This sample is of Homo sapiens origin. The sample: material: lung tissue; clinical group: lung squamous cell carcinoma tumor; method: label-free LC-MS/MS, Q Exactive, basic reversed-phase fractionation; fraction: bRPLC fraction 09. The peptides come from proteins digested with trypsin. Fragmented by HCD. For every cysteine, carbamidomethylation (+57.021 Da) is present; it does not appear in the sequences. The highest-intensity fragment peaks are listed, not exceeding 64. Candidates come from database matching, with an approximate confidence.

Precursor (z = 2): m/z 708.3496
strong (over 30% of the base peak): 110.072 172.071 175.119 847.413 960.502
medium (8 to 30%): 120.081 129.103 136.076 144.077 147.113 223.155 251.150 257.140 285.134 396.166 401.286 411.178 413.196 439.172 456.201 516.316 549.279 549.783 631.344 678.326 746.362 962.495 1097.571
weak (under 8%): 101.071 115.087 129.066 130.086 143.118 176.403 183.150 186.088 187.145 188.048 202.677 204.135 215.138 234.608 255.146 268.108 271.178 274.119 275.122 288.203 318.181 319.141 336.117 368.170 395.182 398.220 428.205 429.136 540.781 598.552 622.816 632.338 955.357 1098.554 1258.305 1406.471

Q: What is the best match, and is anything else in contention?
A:
#1 (carb)-QFHLTDDDLLR (almost certain)

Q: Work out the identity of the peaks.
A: y1 (175.119) | y2 (288.203) | y3 (401.286) | y4 (516.316) | y5 (631.344) | y6 (746.362) | y7 (847.413) | y8 (960.502) | y9 (1097.571) | y9(2+) (549.279) | y10(2+) (622.816) | b1 (172.071) | b2 (319.141) | b3 (456.201) | y2-NH3 (271.178) | b3-NH3 (439.172) | a1 (144.077) | a3 (428.205) | internal LT-CO (187.145) | internal LT (215.138) | internal HL-CO (223.155) | internal HL (251.150) | internal FH-CO (257.140) | internal FH (285.134) | internal FHL (398.220) | Imm-Q (101.071) | Imm-H (110.072) | Imm-F (120.081) | y9(2+) M+1 (549.783)